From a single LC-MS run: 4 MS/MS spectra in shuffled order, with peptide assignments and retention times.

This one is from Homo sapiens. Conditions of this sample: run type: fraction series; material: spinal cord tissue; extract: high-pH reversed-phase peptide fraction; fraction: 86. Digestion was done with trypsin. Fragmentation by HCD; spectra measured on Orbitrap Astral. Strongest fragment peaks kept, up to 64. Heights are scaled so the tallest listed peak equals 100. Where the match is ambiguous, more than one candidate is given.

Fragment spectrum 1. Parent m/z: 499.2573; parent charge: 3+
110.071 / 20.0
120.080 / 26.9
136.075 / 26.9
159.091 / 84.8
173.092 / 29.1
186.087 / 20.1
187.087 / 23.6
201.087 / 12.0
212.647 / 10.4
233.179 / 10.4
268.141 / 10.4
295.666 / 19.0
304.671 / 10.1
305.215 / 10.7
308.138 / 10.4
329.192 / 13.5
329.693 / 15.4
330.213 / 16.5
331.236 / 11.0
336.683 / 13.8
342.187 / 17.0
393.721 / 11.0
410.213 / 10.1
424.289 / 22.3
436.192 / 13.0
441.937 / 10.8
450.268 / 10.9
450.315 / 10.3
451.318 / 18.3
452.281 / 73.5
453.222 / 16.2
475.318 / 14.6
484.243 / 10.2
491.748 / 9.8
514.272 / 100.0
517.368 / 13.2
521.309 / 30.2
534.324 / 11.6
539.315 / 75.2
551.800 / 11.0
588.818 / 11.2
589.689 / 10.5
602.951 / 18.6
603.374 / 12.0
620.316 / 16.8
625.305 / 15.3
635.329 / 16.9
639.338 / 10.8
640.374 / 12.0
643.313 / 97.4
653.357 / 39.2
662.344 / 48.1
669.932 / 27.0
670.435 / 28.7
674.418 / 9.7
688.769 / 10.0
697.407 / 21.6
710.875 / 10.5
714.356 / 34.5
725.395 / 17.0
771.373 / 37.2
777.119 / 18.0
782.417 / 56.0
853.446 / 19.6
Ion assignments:
120.080 F immonium
159.091 W immonium
173.092 y(2)+
186.087 internal GQ
201.087 internal AE
305.215 intact tag
329.192 y(3)+
342.187 internal GQR
424.289 a(1)+
452.281 b(1)+
514.272 y(5)+
521.309 b(2)-H2O+
539.315 b(2)+
625.305 y(6)-H2O+
643.313 y(6)+
662.344 b(9)++
697.407 a(3)+
710.875 b(10)++
714.356 y(7)+
725.395 b(3)+
771.373 y(8)+
782.417 b(4)+
853.446 b(5)+
First choice: (+304.21)-FSWGAEGQRPG
Confidence in the match: 0.99
Eluted at 4.2 min

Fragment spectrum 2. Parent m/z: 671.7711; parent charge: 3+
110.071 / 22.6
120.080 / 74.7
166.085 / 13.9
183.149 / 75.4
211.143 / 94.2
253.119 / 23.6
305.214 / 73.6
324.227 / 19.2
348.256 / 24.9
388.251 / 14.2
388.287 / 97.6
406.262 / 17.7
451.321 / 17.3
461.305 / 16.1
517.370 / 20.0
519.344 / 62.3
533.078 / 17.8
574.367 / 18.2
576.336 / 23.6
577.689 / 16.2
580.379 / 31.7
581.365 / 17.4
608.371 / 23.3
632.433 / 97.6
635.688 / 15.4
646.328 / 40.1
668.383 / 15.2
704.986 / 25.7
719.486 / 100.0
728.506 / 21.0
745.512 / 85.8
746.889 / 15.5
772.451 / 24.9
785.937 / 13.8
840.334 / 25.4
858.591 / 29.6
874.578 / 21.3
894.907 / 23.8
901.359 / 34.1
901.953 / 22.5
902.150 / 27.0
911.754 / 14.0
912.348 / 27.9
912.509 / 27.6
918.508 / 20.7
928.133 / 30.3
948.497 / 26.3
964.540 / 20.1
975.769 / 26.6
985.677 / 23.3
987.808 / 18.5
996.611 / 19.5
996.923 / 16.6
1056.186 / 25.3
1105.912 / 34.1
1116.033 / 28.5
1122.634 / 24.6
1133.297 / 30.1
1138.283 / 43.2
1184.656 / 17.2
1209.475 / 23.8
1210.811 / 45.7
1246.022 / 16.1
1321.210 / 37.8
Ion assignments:
120.080 F immonium
166.085 y(1)+
253.119 y(2)+
305.214 intact tag
324.227 internal PLI
406.262 b(1)+
519.344 b(2)+
576.336 y(5)+
632.433 b(3)+
719.486 b(7)++
745.512 b(4)+
858.591 b(5)+
First choice: (+304.21)-TLLILFK(+304.21)PLISF
Confidence in the match: 0.99
Eluted at 18.0 min

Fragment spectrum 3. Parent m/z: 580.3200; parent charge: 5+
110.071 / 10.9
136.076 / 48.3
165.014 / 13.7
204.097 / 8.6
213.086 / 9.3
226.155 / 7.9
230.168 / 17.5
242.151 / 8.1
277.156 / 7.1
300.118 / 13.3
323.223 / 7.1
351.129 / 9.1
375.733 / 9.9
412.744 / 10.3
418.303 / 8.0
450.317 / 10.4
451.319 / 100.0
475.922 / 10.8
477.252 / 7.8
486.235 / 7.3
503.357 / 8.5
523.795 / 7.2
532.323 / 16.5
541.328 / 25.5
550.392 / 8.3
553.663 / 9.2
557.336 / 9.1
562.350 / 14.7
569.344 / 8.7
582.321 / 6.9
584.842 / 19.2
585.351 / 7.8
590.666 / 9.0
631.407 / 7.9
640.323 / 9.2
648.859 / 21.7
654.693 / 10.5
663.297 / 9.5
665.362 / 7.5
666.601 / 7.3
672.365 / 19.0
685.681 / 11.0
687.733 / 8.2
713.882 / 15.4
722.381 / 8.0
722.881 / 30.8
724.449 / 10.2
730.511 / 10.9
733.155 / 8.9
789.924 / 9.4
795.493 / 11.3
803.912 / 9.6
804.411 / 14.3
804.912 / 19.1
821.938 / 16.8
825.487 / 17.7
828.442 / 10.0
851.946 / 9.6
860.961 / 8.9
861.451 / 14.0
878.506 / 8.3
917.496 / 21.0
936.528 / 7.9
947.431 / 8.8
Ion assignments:
136.076 Y immonium
300.118 internal PDS
451.319 y(1)+
523.795 y(7)-H2O++
532.323 b(5)-H2O++
541.328 b(5)++
550.392 y(2)+
584.842 b(6)++
713.882 b(8)-H2O++
722.881 b(8)++
724.449 y(4)+
804.411 b(9)++
804.912 b(9)++ M+1
851.946 b(10)-H2O++
860.961 b(10)++
917.496 b(11)++
936.528 y(6)+
First choice: (+304.21)-K(+304.21)GGETSEM(+15.99)YLIQPDSSVK(+304.21)
Confidence in the match: 0.99
Eluted at 5.9 min

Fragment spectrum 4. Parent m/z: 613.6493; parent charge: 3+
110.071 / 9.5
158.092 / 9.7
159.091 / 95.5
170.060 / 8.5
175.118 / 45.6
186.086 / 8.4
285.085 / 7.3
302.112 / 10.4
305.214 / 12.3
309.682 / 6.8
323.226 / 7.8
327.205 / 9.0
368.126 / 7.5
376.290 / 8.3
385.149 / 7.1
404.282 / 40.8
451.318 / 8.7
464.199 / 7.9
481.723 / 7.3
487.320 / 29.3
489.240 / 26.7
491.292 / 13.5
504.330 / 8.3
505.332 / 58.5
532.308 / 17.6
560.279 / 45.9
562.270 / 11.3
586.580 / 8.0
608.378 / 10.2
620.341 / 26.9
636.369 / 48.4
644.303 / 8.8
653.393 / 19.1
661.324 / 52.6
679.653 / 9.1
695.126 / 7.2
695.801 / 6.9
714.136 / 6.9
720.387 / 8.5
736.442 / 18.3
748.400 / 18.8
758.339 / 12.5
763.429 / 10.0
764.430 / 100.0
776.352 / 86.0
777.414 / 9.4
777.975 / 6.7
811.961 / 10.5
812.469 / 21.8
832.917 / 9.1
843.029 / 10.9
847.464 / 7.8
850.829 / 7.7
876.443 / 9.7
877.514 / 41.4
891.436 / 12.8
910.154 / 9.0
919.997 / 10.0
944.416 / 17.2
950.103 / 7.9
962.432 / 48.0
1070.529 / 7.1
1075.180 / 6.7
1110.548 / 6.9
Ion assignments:
158.092 y(1)-NH3+
159.091 W immonium
175.118 y(1)+
186.086 internal GQ
302.112 internal WD
305.214 intact tag
376.290 a(1)+
404.282 b(1)+
481.723 y(8)++
487.320 b(2)-H2O+
489.240 y(4)+
505.332 b(2)+
560.279 y(5)+
608.378 a(3)+
636.369 b(3)+
644.303 y(6)-NH3+
661.324 y(6)+
758.339 y(7)-H2O+
764.430 b(4)+
776.352 y(7)+
877.514 b(5)+
944.416 y(8)-H2O+
962.432 y(8)+
First choice: (+304.21)-VTMQIWDTAGQER
Confidence in the match: 0.99
Eluted at 8.6 min